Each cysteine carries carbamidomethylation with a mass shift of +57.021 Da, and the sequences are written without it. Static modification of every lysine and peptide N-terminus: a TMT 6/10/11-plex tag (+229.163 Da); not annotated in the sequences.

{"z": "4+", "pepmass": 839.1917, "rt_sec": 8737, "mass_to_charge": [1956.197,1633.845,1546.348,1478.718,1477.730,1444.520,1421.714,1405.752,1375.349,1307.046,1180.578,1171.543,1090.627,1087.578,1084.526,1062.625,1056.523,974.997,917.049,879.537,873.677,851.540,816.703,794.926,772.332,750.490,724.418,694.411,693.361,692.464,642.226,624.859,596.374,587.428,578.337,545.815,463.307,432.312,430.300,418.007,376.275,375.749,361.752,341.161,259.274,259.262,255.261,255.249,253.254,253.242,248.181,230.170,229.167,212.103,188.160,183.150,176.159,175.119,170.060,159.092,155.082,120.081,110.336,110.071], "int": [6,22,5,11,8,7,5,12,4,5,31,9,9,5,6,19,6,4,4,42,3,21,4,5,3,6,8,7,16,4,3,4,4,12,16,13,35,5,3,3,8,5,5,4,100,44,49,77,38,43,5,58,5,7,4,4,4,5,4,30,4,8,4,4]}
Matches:
- KYEPNWESIDSRPLPGWFDDSK	99%
Chemical formula: C146[13C]12H232N33[15N]3O44 | Precursor error: +1.2 ppm | Intensity explained: 40% | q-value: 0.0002 | Protein's organism: Mytilus galloprovincialis
Fragment annotation: 120.081 immonium F; 159.092 immonium W; 230.170 intact tag; 341.161 int PGW; 375.749 b2 2+; 376.275 y1; 463.307 y2; 545.815 b5 2+; 578.337 y3; 587.428 b1; 693.361 y4; 750.490 b2; 794.926 b9-NH3 2+; 851.540 a3; 879.537 b3; 974.997 y15 2+; 1087.578 b14 2+; 1090.627 b5; 1180.578 y8; 1405.752 b7; 1633.845 y12

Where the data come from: organism=Mytilus galloprovincialis. Sample details: material: oocytes; multiplexed conditions: seawater control, DMSO 1.5 M, ethylene glycol 1.5 M, each cryoprotectant with flash freezing or monitored slow freezing; fraction: 6. Digest: trypsin. What were the spectra measured on? LTQ Orbitrap Elite.